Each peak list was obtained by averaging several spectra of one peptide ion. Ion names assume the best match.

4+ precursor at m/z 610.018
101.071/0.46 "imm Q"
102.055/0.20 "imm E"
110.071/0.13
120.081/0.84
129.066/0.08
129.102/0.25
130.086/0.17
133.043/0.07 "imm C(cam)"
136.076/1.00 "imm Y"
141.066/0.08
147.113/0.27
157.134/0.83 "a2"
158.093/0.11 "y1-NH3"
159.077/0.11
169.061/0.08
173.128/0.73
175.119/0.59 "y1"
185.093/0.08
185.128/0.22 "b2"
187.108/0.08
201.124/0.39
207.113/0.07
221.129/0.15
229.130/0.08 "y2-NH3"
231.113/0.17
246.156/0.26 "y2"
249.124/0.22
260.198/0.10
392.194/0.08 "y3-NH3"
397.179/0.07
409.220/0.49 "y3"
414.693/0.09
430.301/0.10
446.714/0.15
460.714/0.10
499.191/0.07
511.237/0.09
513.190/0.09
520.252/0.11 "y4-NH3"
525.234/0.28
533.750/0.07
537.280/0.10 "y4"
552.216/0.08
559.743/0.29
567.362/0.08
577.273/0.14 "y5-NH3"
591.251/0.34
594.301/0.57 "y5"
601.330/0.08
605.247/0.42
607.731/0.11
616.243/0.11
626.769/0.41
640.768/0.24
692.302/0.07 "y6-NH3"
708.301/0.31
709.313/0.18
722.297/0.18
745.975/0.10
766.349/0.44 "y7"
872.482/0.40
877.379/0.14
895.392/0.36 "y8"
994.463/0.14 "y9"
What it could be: {"ALQGEQGVVEC(+57.02)AYVEGDGQYAR and a potassium ion in place of a proton (+37.956 Da), position not fixed by the fragments": "confident, 99%"}
Taxon: Escherichia coli

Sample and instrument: The sample derives from Escherichia coli. Spectra were acquired by HCD fragmentation.